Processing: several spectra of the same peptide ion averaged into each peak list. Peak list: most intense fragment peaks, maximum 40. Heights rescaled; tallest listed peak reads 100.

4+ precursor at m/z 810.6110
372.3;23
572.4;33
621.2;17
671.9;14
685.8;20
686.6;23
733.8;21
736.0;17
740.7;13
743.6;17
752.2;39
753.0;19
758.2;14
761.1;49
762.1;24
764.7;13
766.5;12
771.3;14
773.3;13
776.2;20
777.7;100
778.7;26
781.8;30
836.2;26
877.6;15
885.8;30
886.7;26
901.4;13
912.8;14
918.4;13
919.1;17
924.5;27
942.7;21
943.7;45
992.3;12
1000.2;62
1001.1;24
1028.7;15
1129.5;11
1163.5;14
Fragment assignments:
372.3,y3
572.4,y11-H3PO4(2+) or y16-H3PO4(3+)
736.0,y13(2+)
766.5,y21(3+) or y6-NH3
781.8,b22(3+)
836.2,b15(2+)
885.8,b16(2+)
942.7,b17(2+)
943.7,b8 or y26-H3PO4(3+)
992.3,y18(2+)
1000.2,b18(2+)
1028.7,b19(2+)
1129.5,b10
Plausible peptides:
1. LAEKEENEGEKLGENVNDGASENS[+79.9663]EDPKK - about even
2. LAEKEENEGEKLGENVNDGAS[+79.9663]ENSEDPKK - about even

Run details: This one is from Plasmodium falciparum. Fragmented by CID. Low-resolution MS/MS; allow 0.5 m/z on fragment masses.